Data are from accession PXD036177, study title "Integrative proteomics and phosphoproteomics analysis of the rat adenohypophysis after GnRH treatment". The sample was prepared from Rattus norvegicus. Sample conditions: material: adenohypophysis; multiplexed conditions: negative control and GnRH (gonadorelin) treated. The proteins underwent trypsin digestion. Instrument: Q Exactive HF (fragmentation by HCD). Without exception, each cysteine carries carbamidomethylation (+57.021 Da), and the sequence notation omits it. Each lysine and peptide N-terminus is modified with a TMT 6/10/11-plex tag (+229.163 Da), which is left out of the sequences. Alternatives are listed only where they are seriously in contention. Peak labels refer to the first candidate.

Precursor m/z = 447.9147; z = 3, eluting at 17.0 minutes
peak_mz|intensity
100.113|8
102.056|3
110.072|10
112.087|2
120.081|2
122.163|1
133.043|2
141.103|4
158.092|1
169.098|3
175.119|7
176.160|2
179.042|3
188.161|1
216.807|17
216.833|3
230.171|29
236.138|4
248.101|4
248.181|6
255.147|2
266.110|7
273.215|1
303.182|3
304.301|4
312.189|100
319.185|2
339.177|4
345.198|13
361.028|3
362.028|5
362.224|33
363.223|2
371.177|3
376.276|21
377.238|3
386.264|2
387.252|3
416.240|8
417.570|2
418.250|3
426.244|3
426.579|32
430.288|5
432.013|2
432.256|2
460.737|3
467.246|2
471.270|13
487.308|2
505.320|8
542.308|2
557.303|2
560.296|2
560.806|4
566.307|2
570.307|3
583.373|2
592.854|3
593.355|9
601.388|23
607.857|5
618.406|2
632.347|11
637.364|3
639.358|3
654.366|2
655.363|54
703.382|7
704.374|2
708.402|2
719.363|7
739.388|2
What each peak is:
* 175.12 = y1 +R
* 303.18 = y3 +AG
* 471.27 = y5 +PA
* 236.14 = y5^2
* 542.31 = y6 +A
* 639.36 = y7 +P
* 418.25 = b2 +ST
* 632.35 = b4 +VD
* 703.38 = b5 +A
* 158.09 = y1-NH3
* 112.09 = Imm-R-NH3
* 230.17 = tag ion
Match: STVDAPAPAAGR, 0.90
PTMs: only the fixed ones; Calculated monoisotopic mass: 1340.7251 Da; Precursor mass error: -2.1 ppm; Share of listed intensity explained: 15%; Backbone bonds with an ion: 7 of 11; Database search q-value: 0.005